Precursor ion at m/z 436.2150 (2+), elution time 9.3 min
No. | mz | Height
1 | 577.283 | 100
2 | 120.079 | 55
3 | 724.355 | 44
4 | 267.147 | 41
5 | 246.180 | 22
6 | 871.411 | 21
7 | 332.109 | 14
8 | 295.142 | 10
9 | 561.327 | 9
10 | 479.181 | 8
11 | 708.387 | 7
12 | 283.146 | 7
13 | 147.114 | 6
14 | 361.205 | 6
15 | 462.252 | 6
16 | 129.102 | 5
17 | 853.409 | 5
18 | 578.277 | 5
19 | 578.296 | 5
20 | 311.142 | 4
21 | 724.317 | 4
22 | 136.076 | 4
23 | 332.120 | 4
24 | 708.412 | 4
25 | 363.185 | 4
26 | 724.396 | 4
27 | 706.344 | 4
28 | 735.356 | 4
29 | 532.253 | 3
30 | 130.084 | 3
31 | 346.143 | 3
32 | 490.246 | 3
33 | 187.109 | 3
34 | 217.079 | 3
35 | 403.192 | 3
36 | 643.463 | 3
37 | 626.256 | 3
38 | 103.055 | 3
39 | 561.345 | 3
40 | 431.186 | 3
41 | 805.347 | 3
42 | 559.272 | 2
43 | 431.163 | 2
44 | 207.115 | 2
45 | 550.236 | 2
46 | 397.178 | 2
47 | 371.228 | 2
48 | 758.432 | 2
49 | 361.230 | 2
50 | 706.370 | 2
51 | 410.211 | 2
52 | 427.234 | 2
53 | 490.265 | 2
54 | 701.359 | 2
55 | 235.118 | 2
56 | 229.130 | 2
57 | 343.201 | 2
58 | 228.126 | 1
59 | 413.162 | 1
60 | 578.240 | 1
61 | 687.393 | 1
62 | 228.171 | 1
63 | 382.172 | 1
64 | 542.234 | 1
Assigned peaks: {"120.079": "imm. F", "129.102": "y1-H2O", "130.084": "y1-NH3", "147.114": "y1", "228.171": "y2-H2O", "246.180": "y2", "267.147": "a2", "295.142": "b2", "332.109": "internal SED", "343.201": "y3-H2O", "361.205": "y3", "382.172": "b3", "490.246": "y4", "559.272": "y5-H2O", "577.283": "y5", "626.256": "b5", "706.344": "y6-H2O", "724.355": "y6"}
Peptide: FFSEDVK (very high, 99%)
Molecular formula: C41H58N8O13
Precursor error: +3.6 ppm
Matched intensity: 66%
Bonds covered: 6 of 6
Observed mass: 870.415 Da

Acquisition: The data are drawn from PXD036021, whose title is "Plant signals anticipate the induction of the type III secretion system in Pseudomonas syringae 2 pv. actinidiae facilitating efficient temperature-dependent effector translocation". Derived from Pseudomonas syringae. Sample conditions: material: culture supernatant (secretome); medium: hrp-inducing minimal medium (HIM). Proteolysis was carried out with trypsin. The spectra were recorded on TripleTOF 5600.